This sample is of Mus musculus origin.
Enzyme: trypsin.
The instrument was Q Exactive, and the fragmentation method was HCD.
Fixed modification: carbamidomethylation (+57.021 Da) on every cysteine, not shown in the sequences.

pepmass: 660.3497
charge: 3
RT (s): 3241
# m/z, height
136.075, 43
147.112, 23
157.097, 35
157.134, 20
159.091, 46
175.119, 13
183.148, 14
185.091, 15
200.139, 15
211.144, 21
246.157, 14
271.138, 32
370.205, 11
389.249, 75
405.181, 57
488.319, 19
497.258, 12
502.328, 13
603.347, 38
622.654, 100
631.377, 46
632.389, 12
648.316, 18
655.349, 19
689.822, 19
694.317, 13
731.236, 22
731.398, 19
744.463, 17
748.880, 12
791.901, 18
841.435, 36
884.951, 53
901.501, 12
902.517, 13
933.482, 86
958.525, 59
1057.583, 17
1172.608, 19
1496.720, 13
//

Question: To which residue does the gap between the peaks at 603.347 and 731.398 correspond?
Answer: It works out to 128.051, which fits glutamine (Q) (residue mass 128.059).

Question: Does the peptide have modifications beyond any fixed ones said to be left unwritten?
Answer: Yes. The peptide carries the following: a diglycine remnant of ubiquitin on K16.

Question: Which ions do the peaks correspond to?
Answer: 147.112 = y1; 389.249 = y2; 488.319 = y3; 603.347 = y4; 731.398 = y5; 901.501 = y7; 958.525 = y8; 1057.583 = y9; 1172.608 = y10; 655.349 = y11²⁺; 791.901 = y13²⁺; 841.435 = y14²⁺; 884.951 = y15²⁺; 933.482 = y16²⁺; 622.654 = y16³⁺; 211.144 = b2; 183.148 = a2; 157.097 = int VG; 185.091 = int PS; 159.091 = imm. W

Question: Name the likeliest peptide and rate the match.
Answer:
#1 IPSVSWHDVGGLQDVK(+114.04)K [98%]